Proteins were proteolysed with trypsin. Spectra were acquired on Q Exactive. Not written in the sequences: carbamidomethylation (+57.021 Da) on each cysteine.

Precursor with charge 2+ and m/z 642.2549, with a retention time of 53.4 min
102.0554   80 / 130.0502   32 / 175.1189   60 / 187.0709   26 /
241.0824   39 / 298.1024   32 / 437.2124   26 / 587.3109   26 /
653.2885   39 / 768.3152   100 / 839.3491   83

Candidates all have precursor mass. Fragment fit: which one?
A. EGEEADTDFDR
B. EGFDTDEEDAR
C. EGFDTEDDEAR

Option: A; peptide: EGEEADTDFDR.

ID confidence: firm, 99%
Interpreted peaks:
m/z 768.3152: y(6)
m/z 839.3491: y(7)
m/z 102.0554: a(1)
m/z 175.1189: y(1)
m/z 653.2885: y(5)
m/z 298.1024: b(3)-H2O
m/z 187.0709: b(2)
m/z 437.2124: y(3)